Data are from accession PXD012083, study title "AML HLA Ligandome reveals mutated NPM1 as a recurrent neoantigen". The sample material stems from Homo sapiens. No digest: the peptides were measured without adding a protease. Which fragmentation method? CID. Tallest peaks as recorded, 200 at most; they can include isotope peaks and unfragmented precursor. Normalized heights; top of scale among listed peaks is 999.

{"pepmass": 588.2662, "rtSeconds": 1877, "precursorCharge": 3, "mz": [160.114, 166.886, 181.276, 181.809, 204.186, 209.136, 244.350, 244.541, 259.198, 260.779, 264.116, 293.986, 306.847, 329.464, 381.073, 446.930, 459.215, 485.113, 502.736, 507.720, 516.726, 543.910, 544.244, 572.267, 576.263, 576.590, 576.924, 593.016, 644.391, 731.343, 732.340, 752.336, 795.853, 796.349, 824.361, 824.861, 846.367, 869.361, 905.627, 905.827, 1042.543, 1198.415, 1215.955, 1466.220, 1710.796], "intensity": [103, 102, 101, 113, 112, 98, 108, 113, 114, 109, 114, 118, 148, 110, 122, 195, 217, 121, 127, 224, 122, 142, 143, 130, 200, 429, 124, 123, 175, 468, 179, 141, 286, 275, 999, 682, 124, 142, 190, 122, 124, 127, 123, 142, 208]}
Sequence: KSGGGGGGGGSSWGGRSNSGP
Confidence: probable
Formula: C69H107N27O28
Theoretical neutral mass: 1761.7779 Da
Mass error: -0.6 ppm
Intensity explained: 43%
Bond coverage: 6 of 20
Protein's organism: Homo sapiens
Measured neutral mass: 1761.777 Da
Assigned peaks: 459.215: y9^2+, 502.736: y10^2+, 507.720: b13-H2O^2+, 516.726: b13^2+, 731.343: y8, 752.336: b18^2+, 795.853: b19^2+, 796.349: b19^2+ isotope, 824.361: b20^2+, 824.861: b20^2+ isotope, 846.367: b12